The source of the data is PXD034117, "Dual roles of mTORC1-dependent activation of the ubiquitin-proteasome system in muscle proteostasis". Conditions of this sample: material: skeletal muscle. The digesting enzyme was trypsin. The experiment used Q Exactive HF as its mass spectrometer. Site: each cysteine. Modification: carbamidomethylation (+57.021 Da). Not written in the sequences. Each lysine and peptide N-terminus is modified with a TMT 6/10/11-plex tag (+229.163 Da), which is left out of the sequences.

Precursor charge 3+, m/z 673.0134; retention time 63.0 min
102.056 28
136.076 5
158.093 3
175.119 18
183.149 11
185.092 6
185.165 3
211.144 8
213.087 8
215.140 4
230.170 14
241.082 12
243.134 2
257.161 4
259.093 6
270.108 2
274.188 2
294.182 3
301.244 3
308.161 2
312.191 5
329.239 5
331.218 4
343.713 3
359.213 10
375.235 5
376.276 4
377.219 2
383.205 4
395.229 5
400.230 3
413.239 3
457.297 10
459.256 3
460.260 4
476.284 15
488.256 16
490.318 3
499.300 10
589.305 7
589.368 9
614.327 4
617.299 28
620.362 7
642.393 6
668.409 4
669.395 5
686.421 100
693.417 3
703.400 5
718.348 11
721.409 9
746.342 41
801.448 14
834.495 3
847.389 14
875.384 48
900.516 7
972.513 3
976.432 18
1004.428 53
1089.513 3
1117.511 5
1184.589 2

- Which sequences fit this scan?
  1) EEEEEELVDPLTTVR [secure]

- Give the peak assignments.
  686.421 is y6+ | 1004.428 is b6+ | 875.384 is b5+ | 746.342 is b4+ | 617.299 is b3+ | 102.056 is E immonium | 175.119 is y1+ | 976.432 is a6+ | 488.256 is b2+ | 476.284 is y4+ | 847.389 is a5+ | 230.170 is intact tag | 801.448 is y7+ | 241.082 is int EE-H2O | 718.348 is a4+ | 183.149 is int PL-CO | 359.213 is b1+ | 589.368 is y5+ | 211.144 is int PL | 213.087 is int DP | 589.305 is a3+ | 900.516 is y8+ | 259.093 is int EE | 185.092 is int DP-CO | 375.235 is y3+ | 312.191 is int PLT | 1117.511 is b7+ | 669.395 is y6-NH3+ | 460.260 is a2+ | 257.161 is y2-NH3+ | 668.409 is y6-H2O+ | 331.218 is a1+ | 215.140 is int LT | 294.182 is int PLT-H2O | 158.093 is y1-NH3+ | 343.713 is y6++ | 459.256 is y4-NH3+ | 413.239 is int PLTT | 1089.513 is a7+ | 274.188 is y2+ | 243.134 is int EL

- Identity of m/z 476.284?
  m/z 476.284 is identified as y4+, representing the last 4 residues (TTVR), charge 1+.